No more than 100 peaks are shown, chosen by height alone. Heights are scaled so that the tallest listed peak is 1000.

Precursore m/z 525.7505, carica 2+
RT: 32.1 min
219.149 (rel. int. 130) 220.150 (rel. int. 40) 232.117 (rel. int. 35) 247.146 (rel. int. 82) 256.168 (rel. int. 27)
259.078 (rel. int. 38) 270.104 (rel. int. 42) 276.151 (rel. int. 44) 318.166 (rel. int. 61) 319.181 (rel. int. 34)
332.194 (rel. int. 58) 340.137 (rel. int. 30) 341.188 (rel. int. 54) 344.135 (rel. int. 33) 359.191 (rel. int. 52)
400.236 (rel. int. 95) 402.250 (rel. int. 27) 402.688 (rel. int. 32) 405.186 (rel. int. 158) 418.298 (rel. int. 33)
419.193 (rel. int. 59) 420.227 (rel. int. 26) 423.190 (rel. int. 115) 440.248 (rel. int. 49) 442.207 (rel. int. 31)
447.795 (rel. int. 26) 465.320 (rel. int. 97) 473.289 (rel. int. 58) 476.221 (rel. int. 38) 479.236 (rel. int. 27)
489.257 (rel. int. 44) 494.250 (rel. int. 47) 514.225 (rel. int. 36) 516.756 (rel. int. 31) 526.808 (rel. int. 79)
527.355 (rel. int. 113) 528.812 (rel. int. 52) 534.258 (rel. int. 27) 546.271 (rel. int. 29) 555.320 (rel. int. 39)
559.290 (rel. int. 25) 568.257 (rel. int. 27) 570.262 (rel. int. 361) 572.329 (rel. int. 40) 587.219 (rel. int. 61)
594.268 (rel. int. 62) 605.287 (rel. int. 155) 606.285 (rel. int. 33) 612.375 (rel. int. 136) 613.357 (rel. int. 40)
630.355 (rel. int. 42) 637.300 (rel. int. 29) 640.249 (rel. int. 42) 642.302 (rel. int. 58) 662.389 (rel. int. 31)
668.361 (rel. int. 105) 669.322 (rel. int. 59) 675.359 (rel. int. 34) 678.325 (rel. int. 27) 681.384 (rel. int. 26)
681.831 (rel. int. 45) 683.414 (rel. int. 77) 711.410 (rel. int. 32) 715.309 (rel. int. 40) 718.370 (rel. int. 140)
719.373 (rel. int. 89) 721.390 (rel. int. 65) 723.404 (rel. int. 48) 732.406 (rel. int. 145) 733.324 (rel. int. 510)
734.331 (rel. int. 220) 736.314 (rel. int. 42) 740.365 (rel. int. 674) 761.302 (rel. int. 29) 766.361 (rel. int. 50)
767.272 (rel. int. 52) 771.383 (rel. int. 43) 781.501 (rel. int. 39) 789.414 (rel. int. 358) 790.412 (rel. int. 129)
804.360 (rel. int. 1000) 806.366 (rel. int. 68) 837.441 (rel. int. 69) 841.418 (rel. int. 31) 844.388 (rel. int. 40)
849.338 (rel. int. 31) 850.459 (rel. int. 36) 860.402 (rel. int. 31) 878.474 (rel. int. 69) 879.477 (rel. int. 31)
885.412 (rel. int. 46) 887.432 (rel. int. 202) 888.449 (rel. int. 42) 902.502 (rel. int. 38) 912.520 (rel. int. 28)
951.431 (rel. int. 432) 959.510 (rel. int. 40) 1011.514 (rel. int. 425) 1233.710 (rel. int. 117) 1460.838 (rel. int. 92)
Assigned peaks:
a2 219.149
a2 13C 220.150
b2 247.146
y2 276.151
y3-64 359.191
y6^2+ 402.688
y3-18 405.186
y3 423.190
y7^2+ 476.221
precursor-18^2+ 516.756
y4 570.262
YFM(ox)E internal 587.219
y5-64 669.322
y5-18 715.309
y5 733.324
y5 13C 734.331
y6-64 740.365
y6 804.360
y7-64 887.432
y7 951.431
Putative IDs:
  VFAYFM(ox)EK, probability 99%
Formula: C51H71N9O13S; Share of listed intensity explained: 46%; Bond coverage: 6 of 7; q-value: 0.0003; Precursor neutral mass: 1049.486 Da; Order taken from the database: E7-K8
Likely interfering peptide: FLALAEETR/2 at m/z 525.28, with y5 605.287, y6 718.370, y7 789.414, y8 902.502

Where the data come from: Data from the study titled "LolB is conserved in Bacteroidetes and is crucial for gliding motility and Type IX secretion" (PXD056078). The sample is from Flavobacterium johnsoniae. Protease: trypsin. Instrument: timsTOF Pro.